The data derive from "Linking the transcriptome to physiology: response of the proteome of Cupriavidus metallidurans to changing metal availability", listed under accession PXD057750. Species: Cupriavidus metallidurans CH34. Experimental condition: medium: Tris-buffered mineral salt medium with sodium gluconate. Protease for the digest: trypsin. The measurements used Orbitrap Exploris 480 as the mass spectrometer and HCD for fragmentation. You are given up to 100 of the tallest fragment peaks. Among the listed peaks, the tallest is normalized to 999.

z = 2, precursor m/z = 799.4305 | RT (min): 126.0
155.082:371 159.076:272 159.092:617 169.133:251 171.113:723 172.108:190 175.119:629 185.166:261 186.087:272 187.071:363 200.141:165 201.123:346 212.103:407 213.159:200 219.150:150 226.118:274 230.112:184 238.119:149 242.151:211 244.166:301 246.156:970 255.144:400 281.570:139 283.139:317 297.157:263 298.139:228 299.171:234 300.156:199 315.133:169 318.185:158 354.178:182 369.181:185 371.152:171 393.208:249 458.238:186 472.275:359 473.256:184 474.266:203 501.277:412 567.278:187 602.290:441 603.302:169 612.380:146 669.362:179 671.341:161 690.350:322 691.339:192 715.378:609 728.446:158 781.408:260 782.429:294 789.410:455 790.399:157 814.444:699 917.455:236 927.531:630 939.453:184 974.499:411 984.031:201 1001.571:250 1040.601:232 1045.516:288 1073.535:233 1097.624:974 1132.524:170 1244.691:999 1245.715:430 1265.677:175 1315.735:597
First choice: GPGAAFGLLVLGSPDAR
Est. probability: 90%
PTMs: none; Monoisotopic mass: 1596.8624 Da; Mass error: -10.0 ppm; Protein: DUF484 family protein (Rmet_0056, Q1LSD4); Position in protein: 180-196; Protein's organism: Cupriavidus metallidurans; Observed mass: 1596.846 Da
Peak labels: 175.119 [y1], 246.156 [y2], 458.238 [y4], 602.290 [y6], 715.378 [y7], 814.444 [y8], 927.531 [y9], 1040.601 [y10], 1097.624 [y11], 1244.691 [y12], 1315.735 [y13], 155.082 [b2], 212.103 [b3], 283.139 [b4], 354.178 [b5], 671.341 [b8], 255.144 [a4], 226.118 [internal-PGA], 297.157 [internal-PGAA]